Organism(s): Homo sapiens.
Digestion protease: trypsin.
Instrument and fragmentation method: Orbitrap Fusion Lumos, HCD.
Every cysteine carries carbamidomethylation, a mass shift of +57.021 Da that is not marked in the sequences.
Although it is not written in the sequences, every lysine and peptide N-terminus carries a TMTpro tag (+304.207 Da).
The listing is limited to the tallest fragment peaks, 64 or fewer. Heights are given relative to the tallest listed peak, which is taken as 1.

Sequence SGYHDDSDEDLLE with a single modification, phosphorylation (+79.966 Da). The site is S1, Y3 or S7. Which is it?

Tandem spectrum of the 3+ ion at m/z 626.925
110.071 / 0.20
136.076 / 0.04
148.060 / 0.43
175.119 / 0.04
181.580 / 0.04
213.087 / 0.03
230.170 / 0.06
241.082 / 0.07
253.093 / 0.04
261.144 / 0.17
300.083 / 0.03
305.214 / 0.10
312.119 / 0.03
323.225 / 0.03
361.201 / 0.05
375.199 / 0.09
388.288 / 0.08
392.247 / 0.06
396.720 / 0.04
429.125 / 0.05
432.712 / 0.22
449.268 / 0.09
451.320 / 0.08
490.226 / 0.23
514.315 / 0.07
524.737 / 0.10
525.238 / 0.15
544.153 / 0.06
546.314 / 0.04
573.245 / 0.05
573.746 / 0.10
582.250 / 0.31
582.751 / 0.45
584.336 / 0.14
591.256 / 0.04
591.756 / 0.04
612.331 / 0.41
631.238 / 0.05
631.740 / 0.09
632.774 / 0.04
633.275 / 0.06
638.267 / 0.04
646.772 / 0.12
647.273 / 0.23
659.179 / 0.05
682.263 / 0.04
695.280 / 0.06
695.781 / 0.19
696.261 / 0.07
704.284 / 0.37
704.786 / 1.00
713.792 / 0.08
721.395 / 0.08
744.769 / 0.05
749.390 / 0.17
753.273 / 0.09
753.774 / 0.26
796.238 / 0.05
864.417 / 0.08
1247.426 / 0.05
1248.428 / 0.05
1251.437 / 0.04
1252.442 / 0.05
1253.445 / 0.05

S7 is the modified position, so the peptide reads SGYHDDS[Phospho]DEDLLE. What is seen for b5^2 at 432.712, b6^2 at 490.226 and b3 at 612.331 fits S7 and does not fit Y3. There is a fit between b5^2 at 432.712, b6^2 at 490.226 and b3 at 612.331 and S7, and none between b5^2 at 432.712, b6^2 at 490.226 and b3 at 612.331 and S1.

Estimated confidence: very strong, 99%
Fragment annotation: [(110.071, "immonium H"), (136.076, "immonium Y"), (148.060, "y1"), (253.093, "internal HD"), (261.144, "y2"), (305.214, "whole tag"), (375.199, "b4^2"), (392.247, "b1"), (432.712, "b5^2"), (449.268, "b2"), (490.226, "b6^2"), (524.737, "b7-H3PO4^2"), (582.250, "b8-H3PO4^2"), (582.751, "b8-H3PO4^2 M+1"), (584.336, "a3"), (612.331, "b3"), (631.238, "b8^2"), (646.772, "b9-H3PO4^2"), (695.280, "y12-H3PO4^2"), (704.284, "b10-H3PO4^2"), (721.395, "a4"), (749.390, "b4"), (753.273, "b10^2"), (864.417, "b5")]